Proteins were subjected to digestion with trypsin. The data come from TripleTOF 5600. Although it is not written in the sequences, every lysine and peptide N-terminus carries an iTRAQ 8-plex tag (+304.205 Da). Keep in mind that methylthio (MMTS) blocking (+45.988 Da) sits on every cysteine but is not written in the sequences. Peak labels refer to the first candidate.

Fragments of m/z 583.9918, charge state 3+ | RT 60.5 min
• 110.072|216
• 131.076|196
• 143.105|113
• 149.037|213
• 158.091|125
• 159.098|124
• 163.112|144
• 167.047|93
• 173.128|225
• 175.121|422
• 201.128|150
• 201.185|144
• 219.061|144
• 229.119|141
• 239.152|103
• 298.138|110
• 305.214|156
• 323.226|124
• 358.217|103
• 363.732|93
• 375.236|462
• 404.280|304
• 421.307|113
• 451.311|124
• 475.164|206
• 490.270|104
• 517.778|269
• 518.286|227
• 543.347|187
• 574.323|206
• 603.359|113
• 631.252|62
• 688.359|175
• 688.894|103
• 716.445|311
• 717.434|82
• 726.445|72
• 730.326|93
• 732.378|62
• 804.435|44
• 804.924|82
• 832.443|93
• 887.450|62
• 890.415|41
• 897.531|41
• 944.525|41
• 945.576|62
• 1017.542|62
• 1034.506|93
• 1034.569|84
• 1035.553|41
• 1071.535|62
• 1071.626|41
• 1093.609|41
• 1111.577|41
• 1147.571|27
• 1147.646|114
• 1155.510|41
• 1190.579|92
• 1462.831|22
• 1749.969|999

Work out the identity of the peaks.
175.121 y1; 375.236 y3; 490.270 y4; 944.525 y8; 1190.579 y10; 404.280 b1; 517.778 b6 2+; 1147.646 b7; 574.323 b7 2+; 688.359 b9 2+; 158.091 y1-NH3; 543.347 b2-NH3; 1749.969 prec; 305.214 cleaved tag

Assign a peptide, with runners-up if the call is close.
VRPCIDLIDSLR (confidence 0.99)